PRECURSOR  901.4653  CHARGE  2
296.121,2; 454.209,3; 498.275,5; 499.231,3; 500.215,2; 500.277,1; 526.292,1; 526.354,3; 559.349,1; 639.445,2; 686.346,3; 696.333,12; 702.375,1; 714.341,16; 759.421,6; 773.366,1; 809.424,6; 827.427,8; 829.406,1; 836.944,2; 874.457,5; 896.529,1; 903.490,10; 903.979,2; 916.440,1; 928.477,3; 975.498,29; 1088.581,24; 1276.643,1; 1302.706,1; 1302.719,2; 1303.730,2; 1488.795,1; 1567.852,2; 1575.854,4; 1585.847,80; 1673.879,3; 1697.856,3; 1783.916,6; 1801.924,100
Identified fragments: 559.349: y5 | 759.421: y7 | 874.457: y8 | 975.498: y9 | 1088.581: y10 | 1302.719: y11 | 1488.795: y12 | 1585.847: y13 | 836.944: y14(2+) | 500.215: b4 | 714.341: b5 | 827.427: b6 | 928.477: b7 | 1567.852: y13-18 | 296.121: b3-18 | 696.333: b5-18 | 809.424: b6-18 | 686.346: a5 | 1801.924: precursor | 498.275: internal PWK[hydroxyisobutyryl] | 1303.730: y11 13C
Candidates:
#1 ESPWK[hydroxyisobutyryl]ITDAELEAVK, 90%
Formula: C81H128N18O28
Calculated mass: 1800.9145 Da
Precursor error: +0.8 ppm
Share of listed intensity explained: 86%
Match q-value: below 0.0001
Organism: Mus musculus

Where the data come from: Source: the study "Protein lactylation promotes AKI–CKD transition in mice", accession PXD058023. This one is from Mus musculus. The study asks whether protein lactylation drives the transition from acute kidney injury to chronic kidney disease in mice. Severe and moderate ischemic AKI models (35 or 25 min bilateral renal ischemia) were compared, and the lactylome of kidney tissue was profiled over time after injury. The sample: material: kidney. Cleavage enzyme: trypsin. Instrument = timsTOF Pro. The software merged each recognised isotope cluster into one peak at charge 1.